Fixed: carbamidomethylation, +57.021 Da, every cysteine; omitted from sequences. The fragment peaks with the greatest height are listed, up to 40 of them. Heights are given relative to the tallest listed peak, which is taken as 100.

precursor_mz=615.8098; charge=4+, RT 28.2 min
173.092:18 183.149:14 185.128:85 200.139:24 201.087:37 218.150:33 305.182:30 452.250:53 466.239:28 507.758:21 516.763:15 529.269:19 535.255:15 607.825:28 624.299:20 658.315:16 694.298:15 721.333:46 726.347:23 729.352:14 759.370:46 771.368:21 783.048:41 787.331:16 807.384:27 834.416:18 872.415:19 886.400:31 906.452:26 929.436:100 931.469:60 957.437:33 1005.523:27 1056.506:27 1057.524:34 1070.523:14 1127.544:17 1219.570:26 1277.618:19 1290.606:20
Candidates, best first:
* IAVADRTDNNLGYKGTFGDFSAK [very strong]
Monoisotopic mass: 2459.2081 Da | Precursor mass error: +0.8 ppm | Bonds covered: 13 of 22 | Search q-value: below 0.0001 | Species: Aliivibrio salmonicida | Observed mass: 2459.210 Da | Order not fixed by the main ion series: A4-N10, G12-Y13, G18-D19, A22-K23
Fragment annotation: y(2) +AK at 218.150, y(3) +S at 305.182, y(4) +F at 452.250, y(6) +GD at 624.299, y(7) +F at 771.368, y(8) +T at 872.415, y(9) +G at 929.436, y(10) +K at 1057.524, y(10)++ at 529.269, y(12) +GY at 1277.618, y(20)+++ at 726.347, y(21)+++ +V at 759.370, y(22)+++ +A at 783.048, b(2) +IA at 185.128, b(10) at 1070.523, y(2)-H2O at 200.139

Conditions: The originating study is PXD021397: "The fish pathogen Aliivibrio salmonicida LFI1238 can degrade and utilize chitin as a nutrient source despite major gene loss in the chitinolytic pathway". The sample was obtained from Aliivibrio salmonicida LFI1238. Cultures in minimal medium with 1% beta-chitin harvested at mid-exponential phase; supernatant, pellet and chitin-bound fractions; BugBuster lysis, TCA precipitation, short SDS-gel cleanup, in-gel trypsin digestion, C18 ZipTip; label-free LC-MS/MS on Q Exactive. Sample details: strain: LFI1238; medium: minimal medium with 1% beta-chitin as sole carbon source; time: mid-exponential phase. The protease here was trypsin. Fragmentation: HCD; instrument: Q Exactive.